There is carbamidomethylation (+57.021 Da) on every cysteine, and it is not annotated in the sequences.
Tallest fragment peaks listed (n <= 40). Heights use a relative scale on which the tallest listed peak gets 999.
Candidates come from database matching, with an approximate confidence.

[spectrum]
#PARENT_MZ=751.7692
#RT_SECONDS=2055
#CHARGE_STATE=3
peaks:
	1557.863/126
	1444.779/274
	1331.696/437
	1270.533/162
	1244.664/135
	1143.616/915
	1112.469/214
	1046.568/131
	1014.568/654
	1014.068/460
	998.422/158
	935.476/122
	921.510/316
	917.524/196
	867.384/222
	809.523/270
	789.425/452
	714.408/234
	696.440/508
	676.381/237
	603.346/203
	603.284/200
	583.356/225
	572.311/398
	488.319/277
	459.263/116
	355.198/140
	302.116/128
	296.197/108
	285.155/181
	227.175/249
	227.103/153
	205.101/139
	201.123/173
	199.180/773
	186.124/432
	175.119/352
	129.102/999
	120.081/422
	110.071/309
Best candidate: LLGKGNIIISTPEKWDILSR
Match confidence: 0.99
Modified residues: none
Calculated mass: 2252.2893 Da
Precursor mass error: -1.5 ppm
Matched intensity: 72%
Source protein: U5 small nuclear ribonucleoprotein 200 kDa helicase (SNRNP200, O75643)
Position in protein: 1418-1437
Neutral mass: 2252.286 Da
Order taken from the database: G3-K4, G5-N6, I17-S19
Marked peaks: y1 at 175.119; internal-GK at 186.124; a2 at 199.180; internal-IS at 201.123; internal-PE at 227.103; b2 at 227.175; internal-GNI at 285.155; internal-PEK at 355.198; y7++ at 459.263; y4 at 488.319; y9++ at 572.311; b6 at 583.356; y5 at 603.346; y18+++ at 676.381; b7 at 696.440; y6 at 789.425; b8 at 809.523; y7 at 917.524; y16++ at 921.510; y18++ at 1014.068; y18++ M+1 at 1014.568; y8 at 1046.568; y9 at 1143.616; y10 at 1244.664; y11 at 1331.696; y12 at 1444.779; y13 at 1557.863

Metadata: The sample comes from Homo sapiens. Protease used: trypsin. Ions fragmented via HCD.